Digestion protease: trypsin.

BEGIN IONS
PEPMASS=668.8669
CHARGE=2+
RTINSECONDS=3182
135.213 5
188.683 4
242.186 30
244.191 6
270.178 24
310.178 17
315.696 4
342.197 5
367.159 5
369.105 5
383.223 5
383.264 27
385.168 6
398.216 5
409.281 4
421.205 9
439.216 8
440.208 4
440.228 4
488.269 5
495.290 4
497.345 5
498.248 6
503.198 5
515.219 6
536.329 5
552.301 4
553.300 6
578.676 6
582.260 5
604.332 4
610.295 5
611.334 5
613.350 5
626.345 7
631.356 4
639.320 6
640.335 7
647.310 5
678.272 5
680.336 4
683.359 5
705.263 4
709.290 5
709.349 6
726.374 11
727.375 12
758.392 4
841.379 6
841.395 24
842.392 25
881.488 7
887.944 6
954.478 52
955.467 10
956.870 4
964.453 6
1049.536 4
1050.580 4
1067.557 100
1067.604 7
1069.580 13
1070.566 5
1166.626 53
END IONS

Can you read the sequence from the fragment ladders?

The precursor ion (m/z 668.8669, charge 2+) has a neutral mass of 1335.719 Da.

y ladder, starting at 19.018 for water plus a proton, read from the C-terminus:
y2 310.178: +291.160 = possibly K + Y
y3 439.216: +129.038 = E
y4 552.301: +113.085 = L/I
y6 726.374: +174.073 = tentatively S + S
y7 841.395: +115.021 = D
y8 954.478: +113.083 = L/I
y9 1067.557: +113.079 = L/I
y10 1166.626: +99.069 = V
Going from the last y ion to the whole peptide (MH+): 170.10 = L/I with the terminal +57.02

b-ion ladder, read starting at the N-terminus, from a single proton (1.007):
b2 270.178: +269.171 = possibly L/I + R
b3 383.264: +113.086 = L/I

Together the steps give [+57.0215]-LVLLD(174.073 Da)LE(291.160 Da), with each open stretch written as its mass. Read L as L or I.

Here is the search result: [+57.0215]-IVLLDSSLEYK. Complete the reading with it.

SS weighs 174.064, for the gap of 174.073.
YK weighs 291.158, for the gap of 291.160.
Total: 1335.729 Da calculated, 1335.719 Da from the precursor.

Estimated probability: 0.85
Annotation: 1067.557 [y9+], 1166.626 [y10+], 954.478 [y8+], 242.186 [a2+], 383.264 [b3+], 842.392 [y7+ M+1], 270.178 [b2+], 841.395 [y7+], 310.178 [y2+], 726.374 [y6+], 421.205 [y7++], 439.216 [y3+], 709.349 [y6-NH3+], 552.301 [y4+], 1049.536 [y9-H2O+]